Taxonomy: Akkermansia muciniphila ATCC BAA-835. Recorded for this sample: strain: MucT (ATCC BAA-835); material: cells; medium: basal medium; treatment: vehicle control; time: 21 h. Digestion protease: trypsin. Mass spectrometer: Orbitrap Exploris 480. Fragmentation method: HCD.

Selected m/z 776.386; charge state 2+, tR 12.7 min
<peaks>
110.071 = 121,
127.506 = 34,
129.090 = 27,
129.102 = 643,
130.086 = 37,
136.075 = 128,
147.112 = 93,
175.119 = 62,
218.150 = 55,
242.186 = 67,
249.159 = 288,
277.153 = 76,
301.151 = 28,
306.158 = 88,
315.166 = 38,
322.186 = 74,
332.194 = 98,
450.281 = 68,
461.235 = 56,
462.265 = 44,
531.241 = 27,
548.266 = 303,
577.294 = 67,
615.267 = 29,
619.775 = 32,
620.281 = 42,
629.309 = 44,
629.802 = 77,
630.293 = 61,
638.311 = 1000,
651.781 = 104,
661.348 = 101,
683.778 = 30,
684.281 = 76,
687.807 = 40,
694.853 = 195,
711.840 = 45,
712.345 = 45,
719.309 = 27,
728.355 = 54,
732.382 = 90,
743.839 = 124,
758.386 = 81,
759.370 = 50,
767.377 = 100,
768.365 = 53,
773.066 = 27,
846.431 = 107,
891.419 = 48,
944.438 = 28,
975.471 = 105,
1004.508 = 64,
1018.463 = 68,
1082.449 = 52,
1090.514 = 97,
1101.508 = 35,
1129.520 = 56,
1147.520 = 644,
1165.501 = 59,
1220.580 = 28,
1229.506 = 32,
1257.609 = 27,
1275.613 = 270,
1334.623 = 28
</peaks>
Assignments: y12²⁺ = 638.311, y11 = 1147.520, y1-H2O = 129.102, y5 = 548.266, a2 = 249.159, y12 = 1275.613, y13²⁺ = 694.853, Y immonium = 136.075, y8 = 846.431, y9 = 975.471, y6 = 661.348, p-H2O²⁺ = 767.377, y3 = 332.194, y10 = 1090.514, y1 = 147.112, y7 = 732.382, y12-NH3²⁺ = 629.802, b2 = 277.153, b5 = 577.294, LK internal = 242.186, b9 = 1004.508, y4 = 461.235, y11-H2O = 1129.520, y2 = 218.150, b8 = 891.419, y12-H2O²⁺ = 629.309, b4 = 462.265, y3-NH3 = 315.166, y1-NH3 = 130.086, KGD internal = 301.151, b12 = 1334.623, b11 = 1220.580, y5-NH3 = 531.241, y12-H2O = 1257.609
Likeliest peptide: YLKGDENAISENAK (confidence 99%)
Modified residues: none
Formula: C66H106N18O25
Theoretical neutral mass: 1550.7577 Da
Backbone bonds with an ion: 13 of 13
Observed mass: 1550.757 Da
Order not fixed by the main ion series: none